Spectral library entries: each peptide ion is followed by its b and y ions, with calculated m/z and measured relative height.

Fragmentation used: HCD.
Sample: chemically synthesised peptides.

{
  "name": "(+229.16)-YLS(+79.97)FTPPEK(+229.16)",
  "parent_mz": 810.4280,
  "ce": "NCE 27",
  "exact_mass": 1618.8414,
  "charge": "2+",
  "m_z": [376.276, 393.234, 505.318, 506.318, 602.371, 699.424, 800.472, 921.432, 947.540, 1114.538],
  "abundance": [170, 170, 20, 130, 50, 1000, 170, 180, 180, 30],
  "annotation": ["y1", "b1", "y2", "b2", "y3", "y4", "y5", "b5", "y6", "y7"]
}

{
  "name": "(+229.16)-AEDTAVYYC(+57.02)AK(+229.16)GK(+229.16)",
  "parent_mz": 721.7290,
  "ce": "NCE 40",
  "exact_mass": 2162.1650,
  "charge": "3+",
  "m_z": [301.207, 376.276, 395.781, 430.250, 431.300, 433.297, 511.315, 545.277, 592.847, 646.325, 674.378, 717.362, 723.913, 759.431, 790.555, 809.955, 816.430, 861.592, 865.945, 894.456, 931.990, 979.493, 1021.623, 1142.557, 1184.686, 1302.587, 1347.750, 1373.625, 1446.818, 1517.855],
  "abundance": [310, 250, 60, 270, 100, 560, 120, 980, 160, 440, 190, 1000, 70, 50, 160, 140, 810, 190, 100, 40, 40, 440, 320, 160, 280, 80, 250, 40, 70, 20],
  "annotation": ["b1", "y1", "y3++", "b2", "y4++", "y2", "y5++", "b3", "y6++", "b4", "y7++", "b5", "y8++", "y9++", "y3", "y10++", "b6", "y4", "b11++", "b12++", "y12++", "b7", "y5", "b8", "y6", "b9", "y7", "b10", "y8", "y9"]
}

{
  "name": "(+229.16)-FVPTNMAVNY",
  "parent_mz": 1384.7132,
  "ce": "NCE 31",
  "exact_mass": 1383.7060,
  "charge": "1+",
  "m_z": [377.239, 476.307, 597.270, 674.407, 788.450, 909.413, 919.491, 990.528, 1089.596, 1203.639],
  "abundance": [670, 1000, 60, 90, 290, 80, 420, 550, 260, 180],
  "annotation": ["b1", "b2", "y5", "b4", "b5", "y8", "b6", "b7", "b8", "b9"]
}

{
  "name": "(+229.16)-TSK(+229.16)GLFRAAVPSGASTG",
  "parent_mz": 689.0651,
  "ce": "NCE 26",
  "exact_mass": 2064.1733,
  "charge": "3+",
  "m_z": [177.087, 264.119, 331.218, 335.156, 388.258, 392.178, 416.768, 473.310, 576.262, 624.895, 695.932, 745.466, 837.509, 866.020, 901.538, 945.054],
  "abundance": [736, 283, 38, 19, 38, 19, 19, 19, 453, 38, 189, 1000, 151, 245, 887, 717],
  "annotation": ["y2", "y3", "b1", "y4", "b3++", "y5", "b4++", "b5++", "y7", "b7++", "b9++", "b10++", "b12++", "b13++", "b14++", "b15++"]
}

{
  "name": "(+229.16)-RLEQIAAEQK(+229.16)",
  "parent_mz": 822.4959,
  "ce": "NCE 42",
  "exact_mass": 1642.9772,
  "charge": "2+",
  "m_z": [376.276, 386.271, 470.793, 499.355, 504.334, 628.398, 633.377, 704.414, 756.457, 775.451, 869.541, 888.535, 940.578, 1011.615, 1016.594, 1140.657, 1145.636, 1258.720, 1268.716],
  "abundance": [1000, 786, 71, 107, 750, 702, 262, 440, 286, 571, 83, 202, 155, 143, 179, 452, 107, 131, 143],
  "annotation": ["y1", "b1", "b6++", "b2", "y2", "b3", "y3", "y4", "b4", "y5", "b5", "y6", "b6", "b7", "y7", "b8", "y8", "y9", "b9"]
}

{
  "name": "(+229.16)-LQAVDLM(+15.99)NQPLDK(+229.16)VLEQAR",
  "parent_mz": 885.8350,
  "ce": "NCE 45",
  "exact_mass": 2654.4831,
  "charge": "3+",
  "m_z": [175.119, 246.156, 343.254, 374.215, 471.313, 503.257, 536.837, 542.350, 594.351, 616.341, 641.418, 699.419, 715.410, 756.445, 820.470, 869.529, 1016.565, 1072.668, 1187.695, 1300.779, 1397.831],
  "abundance": [330, 60, 500, 210, 630, 90, 170, 570, 30, 100, 220, 90, 80, 1000, 10, 170, 20, 150, 40, 20, 90],
  "annotation": ["y1", "y2", "b1", "y3", "b2", "y4", "y7++", "b3", "y8++", "y5", "b4", "y10++", "y6", "b5", "y12++", "b6", "b7", "y7", "y8", "y9", "y10"]
}

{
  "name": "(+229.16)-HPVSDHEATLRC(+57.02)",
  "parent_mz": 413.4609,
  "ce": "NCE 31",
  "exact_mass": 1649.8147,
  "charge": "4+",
  "m_z": [179.048, 184.118, 301.494, 335.150, 344.508, 367.229, 375.184, 383.208, 439.565, 443.714, 448.234, 451.738, 544.743, 549.281, 594.277, 620.318, 642.804, 749.361, 765.409],
  "abundance": [260, 100, 130, 380, 240, 590, 60, 380, 60, 170, 740, 370, 150, 1000, 110, 980, 80, 280, 170],
  "annotation": ["y1", "b1++", "b6+++", "y2", "b7+++", "b1", "y6++", "b5++", "b10+++", "y7++", "y3", "b6++", "y9++", "y4", "y10++", "y5", "y11++", "y6", "b5"]
}

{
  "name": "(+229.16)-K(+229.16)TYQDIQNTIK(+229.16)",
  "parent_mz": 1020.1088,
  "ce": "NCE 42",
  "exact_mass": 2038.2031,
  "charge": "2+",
  "m_z": [376.276, 489.360, 547.816, 587.428, 590.407, 604.358, 668.387, 688.476, 704.450, 725.409, 832.509, 851.539, 945.593, 979.598, 1060.620, 1094.625, 1207.709, 1335.767, 1449.810],
  "abundance": [980, 330, 630, 650, 240, 110, 170, 230, 240, 120, 150, 180, 200, 210, 50, 1000, 100, 100, 130],
  "annotation": ["y1", "y2", "b5++", "b1", "y3", "b6++", "b7++", "b2", "y4", "b8++", "y5", "b3", "y6", "b4", "y7", "b5", "b6", "b7", "b8"]
}

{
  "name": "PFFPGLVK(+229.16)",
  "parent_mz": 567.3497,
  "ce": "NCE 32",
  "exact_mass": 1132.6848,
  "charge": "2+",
  "m_z": [245.128, 371.755, 376.276, 392.197, 445.289, 475.344, 489.250, 588.428, 645.450, 742.502, 889.571, 1036.639],
  "abundance": [760, 330, 180, 180, 290, 170, 20, 50, 170, 1000, 120, 20],
  "annotation": ["b2", "y5++", "y1", "b3", "y6++", "y2", "b4", "y3", "y4", "y5", "y6", "y7"]
}

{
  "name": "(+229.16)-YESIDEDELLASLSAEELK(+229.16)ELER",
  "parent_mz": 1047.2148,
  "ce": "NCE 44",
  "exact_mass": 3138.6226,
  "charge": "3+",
  "m_z": [175.119, 304.162, 393.234, 417.246, 522.276, 546.288, 573.340, 609.308, 673.380, 722.392, 773.438, 837.419, 852.472, 903.546, 966.462, 1016.630, 1081.489, 1145.673, 1210.531, 1274.715, 1323.615, 1345.752, 1432.785, 1436.699, 1545.869, 1632.901, 1703.938, 1817.022],
  "abundance": [290, 40, 260, 150, 540, 80, 30, 610, 20, 390, 20, 850, 20, 50, 250, 120, 1000, 100, 800, 60, 170, 60, 180, 40, 50, 90, 90, 40],
  "annotation": ["y1", "y2", "b1", "y3", "b2", "y4", "y7++", "b3", "y9++", "b4", "y11++", "b5", "y13++", "y5", "b6", "y6", "b7", "y7", "b8", "y8", "b9", "y9", "y10", "b10", "y11", "y12", "y13", "y14"]
}